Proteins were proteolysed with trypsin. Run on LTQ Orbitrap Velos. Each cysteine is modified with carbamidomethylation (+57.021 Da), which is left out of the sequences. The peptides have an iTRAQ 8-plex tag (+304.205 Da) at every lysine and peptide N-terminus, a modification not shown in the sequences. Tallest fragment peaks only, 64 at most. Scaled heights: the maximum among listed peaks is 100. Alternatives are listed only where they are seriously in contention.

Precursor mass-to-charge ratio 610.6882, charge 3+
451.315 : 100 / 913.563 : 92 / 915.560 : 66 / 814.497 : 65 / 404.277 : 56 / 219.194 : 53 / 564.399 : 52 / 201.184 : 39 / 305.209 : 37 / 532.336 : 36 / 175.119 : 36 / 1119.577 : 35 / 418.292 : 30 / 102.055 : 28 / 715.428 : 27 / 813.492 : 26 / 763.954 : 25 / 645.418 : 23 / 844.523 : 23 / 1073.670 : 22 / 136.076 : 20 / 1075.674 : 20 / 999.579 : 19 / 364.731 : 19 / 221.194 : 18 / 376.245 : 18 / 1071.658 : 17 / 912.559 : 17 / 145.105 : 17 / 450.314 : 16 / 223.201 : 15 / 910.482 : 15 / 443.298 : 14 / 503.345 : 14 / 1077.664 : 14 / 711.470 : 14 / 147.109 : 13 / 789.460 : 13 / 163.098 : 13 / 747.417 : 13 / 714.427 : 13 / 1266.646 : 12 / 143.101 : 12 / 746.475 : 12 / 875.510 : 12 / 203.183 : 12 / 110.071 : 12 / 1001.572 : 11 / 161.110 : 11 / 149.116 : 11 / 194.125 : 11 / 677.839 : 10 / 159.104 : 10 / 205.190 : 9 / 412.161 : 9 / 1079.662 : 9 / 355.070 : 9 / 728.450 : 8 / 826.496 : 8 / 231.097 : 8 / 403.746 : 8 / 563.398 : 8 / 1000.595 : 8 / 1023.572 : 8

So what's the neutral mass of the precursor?
By the relation M = (m/z − 1.00728) × 3, M is 1829.043 Da.

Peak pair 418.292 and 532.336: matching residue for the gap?
Gap 114.044: asparagine (N), residue mass 114.043.

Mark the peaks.
451.315 y1, 564.399 y2, 305.209 tag ion, 532.336 b2, 1119.577 b7, 418.292 b1, 102.055 immonium E, 645.418 b3, 711.470 y3, 1266.646 b8, 875.510 b5, 728.450 b4-18, 826.496 y4

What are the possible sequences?
INITEEDFLK 99%

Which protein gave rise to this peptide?
SPX domain-containing protein (PHATRDRAFT_50019, B7GCM8), residues 66 to 75.